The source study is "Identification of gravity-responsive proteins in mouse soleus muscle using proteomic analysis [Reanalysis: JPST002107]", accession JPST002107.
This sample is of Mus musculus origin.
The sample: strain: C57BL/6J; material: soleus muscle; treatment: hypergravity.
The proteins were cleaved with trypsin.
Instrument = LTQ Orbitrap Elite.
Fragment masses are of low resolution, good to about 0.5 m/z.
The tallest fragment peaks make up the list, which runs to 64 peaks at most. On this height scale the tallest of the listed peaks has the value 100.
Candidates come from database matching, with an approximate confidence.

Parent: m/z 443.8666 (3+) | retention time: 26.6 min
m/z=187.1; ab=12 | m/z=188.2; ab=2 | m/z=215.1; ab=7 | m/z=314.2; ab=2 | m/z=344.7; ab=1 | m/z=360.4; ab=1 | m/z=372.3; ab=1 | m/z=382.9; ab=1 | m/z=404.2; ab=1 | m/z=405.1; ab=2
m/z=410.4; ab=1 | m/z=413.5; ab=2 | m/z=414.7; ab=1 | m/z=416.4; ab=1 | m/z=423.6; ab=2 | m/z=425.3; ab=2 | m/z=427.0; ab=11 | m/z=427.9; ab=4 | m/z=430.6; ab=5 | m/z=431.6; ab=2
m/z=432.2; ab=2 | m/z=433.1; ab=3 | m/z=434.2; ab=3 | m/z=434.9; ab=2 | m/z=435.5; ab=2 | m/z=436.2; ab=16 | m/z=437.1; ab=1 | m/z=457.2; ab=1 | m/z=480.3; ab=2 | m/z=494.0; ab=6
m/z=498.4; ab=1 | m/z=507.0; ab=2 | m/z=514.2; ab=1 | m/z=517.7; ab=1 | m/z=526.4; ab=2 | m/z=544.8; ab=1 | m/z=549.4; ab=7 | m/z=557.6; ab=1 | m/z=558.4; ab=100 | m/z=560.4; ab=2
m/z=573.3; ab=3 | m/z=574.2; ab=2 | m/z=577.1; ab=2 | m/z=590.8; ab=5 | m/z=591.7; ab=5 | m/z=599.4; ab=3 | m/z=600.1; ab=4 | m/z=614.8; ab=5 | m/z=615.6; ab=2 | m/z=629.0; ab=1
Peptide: TLEDQMNEH[+57.0215]R
Assignment confidence: very low, 35%
Next best: TLEDQMNE[+57.0215]HR [very low, 25%]; TLEDQM[+57.0215]NEHR [very low, 10%]
Neutral mass: 1328.578 Da
Ions assigned for the leading candidate: a2 at 187.1 | b2 at 215.1 | y6 2+ at 436.2 | y3-H2O at 480.3 | y8 2+ at 558.4 | y9 2+ at 614.8